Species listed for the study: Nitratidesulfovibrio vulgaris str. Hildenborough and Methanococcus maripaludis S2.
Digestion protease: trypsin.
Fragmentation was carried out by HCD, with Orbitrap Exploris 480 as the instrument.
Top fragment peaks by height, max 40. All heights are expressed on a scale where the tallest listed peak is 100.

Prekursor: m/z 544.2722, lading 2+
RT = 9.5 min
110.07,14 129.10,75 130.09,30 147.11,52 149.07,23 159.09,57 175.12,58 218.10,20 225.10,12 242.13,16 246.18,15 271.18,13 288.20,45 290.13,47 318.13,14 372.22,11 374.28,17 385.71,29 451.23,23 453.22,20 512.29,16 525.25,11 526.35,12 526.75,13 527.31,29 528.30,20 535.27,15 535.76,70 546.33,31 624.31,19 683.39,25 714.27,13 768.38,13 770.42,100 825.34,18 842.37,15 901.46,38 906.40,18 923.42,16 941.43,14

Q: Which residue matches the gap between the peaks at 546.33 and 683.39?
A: The interval measures 137.06 and matches histidine (H), residue mass 137.06.

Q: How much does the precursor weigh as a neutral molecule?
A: A neutral mass of 1086.530 Da follows from (m/z − 1.00728) × 2.

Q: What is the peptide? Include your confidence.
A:
  WMSHGDKVK - 0.99

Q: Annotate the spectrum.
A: 110.07 is imm(H) | 129.10 is y1-H2O | 130.09 is y1-NH3 | 147.11 is y1 | 159.09 is imm(W) | 225.10 is SH internal | 246.18 is y2 | 290.13 is a2 | 318.13 is b2 | 374.28 is y3 | 385.71 is y7++ | 451.23 is y8++ | 535.27 is parent-H2O++ | 535.76 is parent-NH3++ | 546.33 is y5 | 683.39 is y6 | 714.27 is b6 | 770.42 is y7 | 825.34 is b7-NH3 | 842.37 is b7 | 901.46 is y8 | 923.42 is b8-H2O | 941.43 is b8

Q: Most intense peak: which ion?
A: m/z 770.42 represents y7, namely the last 7 residues (SHGDKVK), charge 1+.

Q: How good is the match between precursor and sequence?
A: Calculation gives m/z 544.2713, hence an error of +1.7 ppm.